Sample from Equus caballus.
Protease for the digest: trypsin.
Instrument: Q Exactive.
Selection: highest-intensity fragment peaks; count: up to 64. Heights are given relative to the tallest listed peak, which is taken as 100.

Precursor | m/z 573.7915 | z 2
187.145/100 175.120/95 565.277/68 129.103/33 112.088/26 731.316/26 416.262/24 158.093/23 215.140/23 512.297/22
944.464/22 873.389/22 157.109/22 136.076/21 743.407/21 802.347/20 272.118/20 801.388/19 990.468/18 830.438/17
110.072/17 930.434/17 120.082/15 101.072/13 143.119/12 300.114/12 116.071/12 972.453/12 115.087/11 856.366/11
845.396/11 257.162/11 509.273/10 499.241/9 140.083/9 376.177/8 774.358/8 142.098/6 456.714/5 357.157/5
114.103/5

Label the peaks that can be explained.
* 175.12 = y1 +R
* 416.26 = y4 +AAV
* 743.41 = y7 +PTE
* 830.44 = y8 +S
* 990.47 = y9 +C[+57.0215]
* 731.32 = b6
* 802.35 = b7 +A
* 873.39 = b8 +A
* 972.45 = b9 +V
* 157.11 = y1-H2O
* 158.09 = y1-NH3
* 257.16 = y2-NH3
* 300.11 = b2-NH3
* 357.16 = b6-H2O^2
* 856.37 = b8-NH3
* 376.18 = a3
* 774.36 = a7
* 845.40 = a8
* 944.46 = a9
* 565.28 = precursor-NH3^2
* 112.09 = imm R-NH3

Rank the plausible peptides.
1) RC[+57.0215]SPTEAAVR 99%

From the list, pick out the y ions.
y1, y4, y7, y8 and y9.

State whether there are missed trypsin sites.
No cut occurred after R1, so the count is 1.